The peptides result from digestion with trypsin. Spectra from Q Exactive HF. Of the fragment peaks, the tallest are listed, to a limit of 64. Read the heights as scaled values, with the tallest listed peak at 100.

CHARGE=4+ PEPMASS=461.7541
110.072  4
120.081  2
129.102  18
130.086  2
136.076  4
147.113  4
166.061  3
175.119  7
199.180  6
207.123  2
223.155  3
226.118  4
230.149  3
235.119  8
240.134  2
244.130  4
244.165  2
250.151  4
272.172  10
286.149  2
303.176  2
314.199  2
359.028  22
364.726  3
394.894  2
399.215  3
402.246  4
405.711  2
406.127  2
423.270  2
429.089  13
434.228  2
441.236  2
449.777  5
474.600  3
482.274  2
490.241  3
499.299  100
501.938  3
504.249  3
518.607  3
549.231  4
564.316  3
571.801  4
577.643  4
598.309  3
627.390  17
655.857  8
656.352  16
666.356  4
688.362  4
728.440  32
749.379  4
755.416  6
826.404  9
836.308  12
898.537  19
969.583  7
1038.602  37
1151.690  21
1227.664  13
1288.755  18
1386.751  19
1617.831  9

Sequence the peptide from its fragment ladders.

The precursor's neutral mass is 1842.987 Da, given m/z 461.7541 and charge 4+.

In the y series, reading runs from the C-terminus and begins at water plus a proton (19.018):
y1 175.119: +156.101 = R
y2 303.176: +128.057 = Q
y3 402.246: +99.070 = V
y4 499.299: +97.053 = P
y5 627.390: +128.091 = K
y6 728.440: +101.050 = T
y8 898.537: +170.097 = possibly A + V, or G + L/I (order not shown)
y9 969.583: +71.046 = A
y11 1227.664: +258.081 = tentatively E + E
y? 1617.831: +390.167 = a gap of unknown composition
MH+ exceeds the last y ion by 226.16, corresponding to tentatively L/I + L/I

That gives <gap 226.16><gap 390.167><gap 258.081>A<gap 170.097>TKPVQR; these steps do not settle the rest.

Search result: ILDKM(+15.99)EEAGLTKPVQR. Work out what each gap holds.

Gap 226.16 -> IL (226.168)
Gap 390.167 -> DKM(+15.99) (390.157)
Gap 258.081 -> EE (258.085)
Gap 170.097 -> GL (170.106)
Total: 1842.987 Da calculated, 1842.987 Da from the precursor.

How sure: 99%
Marked peaks:
175.12 → y(1)
199.18 → a(2)
230.15 → internal TK
244.13 → internal DK
250.15 → y(4)^2
286.15 → y(2)-17
303.18 → y(2)
314.20 → y(5)^2
364.73 → y(6)^2
402.25 → y(3)
406.13 → internal M(+15.99)EE
449.78 → y(8)^2
482.27 → y(4)-17
499.30 → y(4)
504.25 → internal LDKM(+15.99)
577.64 → y(15)^3
627.39 → y(5)
728.44 → y(6)
898.54 → y(8)
969.58 → y(9)
1227.66 → y(11)
1617.83 → y(14)